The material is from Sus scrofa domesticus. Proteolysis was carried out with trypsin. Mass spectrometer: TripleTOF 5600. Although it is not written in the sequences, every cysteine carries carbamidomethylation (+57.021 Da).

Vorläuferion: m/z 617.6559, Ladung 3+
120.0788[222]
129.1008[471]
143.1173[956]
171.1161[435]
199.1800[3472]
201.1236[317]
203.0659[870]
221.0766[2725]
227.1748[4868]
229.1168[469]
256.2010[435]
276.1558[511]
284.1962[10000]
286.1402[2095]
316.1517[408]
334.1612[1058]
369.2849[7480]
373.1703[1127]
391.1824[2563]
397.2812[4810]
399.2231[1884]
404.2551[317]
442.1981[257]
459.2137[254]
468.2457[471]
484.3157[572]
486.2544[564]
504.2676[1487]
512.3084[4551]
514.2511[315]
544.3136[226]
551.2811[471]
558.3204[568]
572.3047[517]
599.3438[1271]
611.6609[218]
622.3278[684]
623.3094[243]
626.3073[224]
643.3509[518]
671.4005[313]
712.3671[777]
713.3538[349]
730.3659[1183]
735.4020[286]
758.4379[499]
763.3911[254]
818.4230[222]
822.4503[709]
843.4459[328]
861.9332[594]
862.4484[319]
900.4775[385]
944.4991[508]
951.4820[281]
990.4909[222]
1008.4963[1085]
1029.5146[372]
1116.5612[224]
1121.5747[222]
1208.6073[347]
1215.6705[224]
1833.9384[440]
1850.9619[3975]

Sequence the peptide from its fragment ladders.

From precursor m/z 617.6559 and charge 3+, the neutral mass comes to 1849.946 Da.

y series, reading in from the C-terminus, initial value water plus a proton (19.018):
y2 276.1558: +257.1380 = tentatively E + K, or R + T, order unknown
y3 404.2551: +128.0993 = K
y4 551.2811: +147.0260 = M(+15.99)
y5 622.3278: +71.0467 = A
y6 735.4020: +113.0742 = L/I
y7 822.4503: +87.0483 = S
y8 951.4820: +129.0317 = E
y9 1008.4963: +57.0143 = G
y10 1121.5747: +113.0784 = L/I
y11 1208.6073: +87.0326 = S
Last y ion to whole peptide (MH+): 642.35 = residues not identified by this step

b-ion series, N-terminus onward, starting at 1.007 (a proton):
b? 459.2137: +458.2064 = residues not identified by this step
b? 572.3047: +113.0910 = L/I
b? 643.3509: +71.0462 = A
b? 730.3659: +87.0150 = S
b? 843.4459: +113.0800 = L/I
b? 900.4775: +57.0316 = G
b? 1029.5146: +129.0371 = E
b? 1116.5612: +87.0466 = S

Partial sequence: <458.2064>LASLGESLAM[Oxidation]K<257.1380>. L stands for leucine or isoleucine, which have the same mass.

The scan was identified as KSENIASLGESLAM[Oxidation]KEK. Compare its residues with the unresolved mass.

Gap 458.2064 -> KSEN (458.213)
Gap 257.1380 -> EK (257.138)
The whole peptide comes to 1849.946 Da, against 1849.946 measured.

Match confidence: 0.99
Fragment matches: 129.1008 y1-H2O; 276.1558 y2; 404.2551 y3; 442.1981 b4-NH3; 459.2137 b4; 551.2811 y4; 558.3204 y5-CH4SO; 572.3047 b5; 611.6609 prec-H2O^3; 622.3278 y5; 626.3073 b6-NH3; 643.3509 b6; 712.3671 b7-H2O; 713.3538 b7-NH3; 730.3659 b7; 735.4020 y6; 758.4379 y7-CH4SO; 818.4230 y15^2; 822.4503 y7; 843.4459 b8; 861.9332 y16^2; 900.4775 b9; 944.4991 y9-CH4SO; 951.4820 y8; 990.4909 y9-H2O; 1008.4963 y9; 1029.5146 b10; 1116.5612 b11; 1121.5747 y10; 1208.6073 y11; 1850.9619 prec